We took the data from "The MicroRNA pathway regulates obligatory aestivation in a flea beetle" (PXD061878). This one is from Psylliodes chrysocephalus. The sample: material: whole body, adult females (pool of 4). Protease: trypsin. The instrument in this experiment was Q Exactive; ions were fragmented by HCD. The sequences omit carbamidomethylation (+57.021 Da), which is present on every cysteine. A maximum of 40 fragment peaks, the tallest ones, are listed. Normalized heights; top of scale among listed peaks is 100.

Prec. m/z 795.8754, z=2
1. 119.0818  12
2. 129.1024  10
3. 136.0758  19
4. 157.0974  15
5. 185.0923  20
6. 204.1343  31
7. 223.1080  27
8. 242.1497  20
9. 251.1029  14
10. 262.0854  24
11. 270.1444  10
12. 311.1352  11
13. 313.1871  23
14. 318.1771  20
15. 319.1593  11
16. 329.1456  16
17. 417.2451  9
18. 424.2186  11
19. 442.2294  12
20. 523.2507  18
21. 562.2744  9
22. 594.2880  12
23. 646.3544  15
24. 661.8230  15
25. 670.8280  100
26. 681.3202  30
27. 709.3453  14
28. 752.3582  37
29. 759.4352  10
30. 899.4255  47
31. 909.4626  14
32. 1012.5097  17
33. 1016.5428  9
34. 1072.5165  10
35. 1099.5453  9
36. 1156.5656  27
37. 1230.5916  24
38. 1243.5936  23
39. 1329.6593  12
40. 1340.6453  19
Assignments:
204.1343 → y2 +GK
319.1593 → y3 +D
523.2507 → y5 +GF
594.2880 → y6 +A
681.3202 → y7 +S
752.3582 → y8 +A
899.4255 → y9 +F
1012.5097 → y10 +L
1099.5453 → y11 +S
1156.5656 → y12 +G
1243.5936 → y13 +S
1340.6453 → y14 +P
670.8280 → y14++
251.1029 → b2 +YS
129.1024 → y1-H2O
661.8230 → y14-H2O++
223.1080 → a2
157.0974 → internal SP-CO
185.0923 → internal SP
329.1456 → internal SPSG
442.2294 → internal PSGSL
136.0758 → immonium Y
Candidate sequences: {"YSPSGSLFASAGFDGK": 0.99}
Calculated monoisotopic mass: 1589.7362 Da
Mass error: +0.0 ppm
Bond coverage: 12 of 15
Protein: Actin-interacting protein 1 (PSYICH_LOCUS10029, A0A9P0GHV1)
Location: 197-212
Observed mass: 1589.736 Da
Order not shown by the fragments: Y1-S2, G12-F13, G15-K16